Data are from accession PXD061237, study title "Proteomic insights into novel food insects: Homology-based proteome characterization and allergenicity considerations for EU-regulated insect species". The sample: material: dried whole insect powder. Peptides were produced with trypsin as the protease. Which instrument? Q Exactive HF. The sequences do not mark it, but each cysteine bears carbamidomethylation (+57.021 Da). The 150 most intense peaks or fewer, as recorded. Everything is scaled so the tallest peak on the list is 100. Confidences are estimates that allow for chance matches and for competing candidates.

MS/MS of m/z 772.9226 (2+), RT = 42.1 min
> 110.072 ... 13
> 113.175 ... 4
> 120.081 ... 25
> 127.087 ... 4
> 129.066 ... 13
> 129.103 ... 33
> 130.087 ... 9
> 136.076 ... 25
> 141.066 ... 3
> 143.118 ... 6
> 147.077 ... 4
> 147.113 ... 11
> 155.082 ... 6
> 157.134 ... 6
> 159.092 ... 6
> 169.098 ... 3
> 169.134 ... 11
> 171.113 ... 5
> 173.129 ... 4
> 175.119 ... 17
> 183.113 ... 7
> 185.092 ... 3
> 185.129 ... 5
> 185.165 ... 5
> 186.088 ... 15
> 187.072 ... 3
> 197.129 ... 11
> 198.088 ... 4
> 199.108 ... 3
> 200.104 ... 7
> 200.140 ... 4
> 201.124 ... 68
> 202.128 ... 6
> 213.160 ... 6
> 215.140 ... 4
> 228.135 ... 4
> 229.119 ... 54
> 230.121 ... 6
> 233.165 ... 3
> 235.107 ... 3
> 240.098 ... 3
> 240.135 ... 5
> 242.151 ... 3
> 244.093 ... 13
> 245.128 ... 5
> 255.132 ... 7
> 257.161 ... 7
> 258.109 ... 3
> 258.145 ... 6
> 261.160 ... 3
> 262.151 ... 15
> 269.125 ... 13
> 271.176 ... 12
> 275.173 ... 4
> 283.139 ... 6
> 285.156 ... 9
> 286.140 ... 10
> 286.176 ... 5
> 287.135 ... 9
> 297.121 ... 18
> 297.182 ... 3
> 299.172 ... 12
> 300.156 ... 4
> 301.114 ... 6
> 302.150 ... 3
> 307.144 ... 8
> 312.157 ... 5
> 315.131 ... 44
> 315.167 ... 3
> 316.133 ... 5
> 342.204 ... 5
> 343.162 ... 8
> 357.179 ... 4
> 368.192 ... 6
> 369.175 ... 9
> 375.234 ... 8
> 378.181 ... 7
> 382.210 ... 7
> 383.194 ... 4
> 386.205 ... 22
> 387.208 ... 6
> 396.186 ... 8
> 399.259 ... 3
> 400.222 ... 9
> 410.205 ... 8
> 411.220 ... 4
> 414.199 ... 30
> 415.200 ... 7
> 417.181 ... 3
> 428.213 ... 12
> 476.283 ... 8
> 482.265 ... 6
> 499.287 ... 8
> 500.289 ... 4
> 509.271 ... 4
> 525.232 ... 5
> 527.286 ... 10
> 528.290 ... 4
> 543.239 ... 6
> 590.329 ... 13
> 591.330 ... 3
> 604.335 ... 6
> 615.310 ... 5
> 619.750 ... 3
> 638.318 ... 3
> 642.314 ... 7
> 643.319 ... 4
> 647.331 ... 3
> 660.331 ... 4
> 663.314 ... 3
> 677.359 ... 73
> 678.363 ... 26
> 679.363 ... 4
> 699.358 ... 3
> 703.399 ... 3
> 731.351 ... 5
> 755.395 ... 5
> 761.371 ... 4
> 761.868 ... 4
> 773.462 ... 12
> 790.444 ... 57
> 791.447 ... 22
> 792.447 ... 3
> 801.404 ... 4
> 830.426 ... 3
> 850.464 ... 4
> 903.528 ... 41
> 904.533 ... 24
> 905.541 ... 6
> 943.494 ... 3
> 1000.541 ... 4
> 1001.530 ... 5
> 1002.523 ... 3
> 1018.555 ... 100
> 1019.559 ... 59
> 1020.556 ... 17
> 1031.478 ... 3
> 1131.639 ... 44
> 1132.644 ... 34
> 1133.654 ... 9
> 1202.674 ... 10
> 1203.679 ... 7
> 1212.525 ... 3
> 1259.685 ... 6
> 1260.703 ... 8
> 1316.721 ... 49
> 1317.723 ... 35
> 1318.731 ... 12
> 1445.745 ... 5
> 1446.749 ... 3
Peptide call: VEGGAIDLISNTISR, probability 99%
Chemical formula: C65H113N19O24; Calculated mass: 1543.8206 Da; Precursor error: +6.5 ppm; Backbone bonds with an ion: 13 of 14; Residues the ladder does not order: V1-E2
Fragment ions:
y9	1018.555
y6	677.359
a2	201.124
y9 isotope	1019.559
y7	790.444
b2	229.119
y13	1316.721
y10	1131.639
internal EGGA	315.131
y8	903.528
y13 isotope	1317.723
y10 isotope	1132.644
b5	414.199
y6 isotope	678.363
y8 isotope	904.533
y7 isotope	791.447
a5	386.205
y1	175.119
y9 2nd isotope	1020.556
internal GGA	186.088
y2	262.151
internal EGG	244.093
internal GA	129.066
y5	590.329
internal GGAI	299.172
y13 2nd isotope	1318.731
internal TI-H2O	197.129
y11	1202.674
b3	286.140
b6	527.286
y10 2nd isotope	1133.654
y3	375.234
a6	499.287
b5-H2O	396.186
y4	476.283
b4	343.162
b7	642.314
b5 isotope	415.200
y11 isotope	1203.679
a3	258.145
a5 isotope	387.208
b2 isotope	230.121
y8 2nd isotope	905.541
internal AI-CO	157.134
a2 isotope	202.128
internal AI	185.129
internal IDL	342.204
y9-NH3	1001.530
b8	755.395
y2-NH3	245.128
internal EGGA isotope	316.133
internal TI	215.140
b6 isotope	528.290
b7 isotope	643.319
internal GAID	357.179
a6 isotope	500.289
y6 2nd isotope	679.363
y6-NH3	660.331
y9-H2O	1000.541
b9-H2O	850.464
b6-H2O	509.271
internal AID	300.156
a4	315.167
y7 2nd isotope	792.447
internal GAI	242.151
y5 isotope	591.330
internal EG	187.072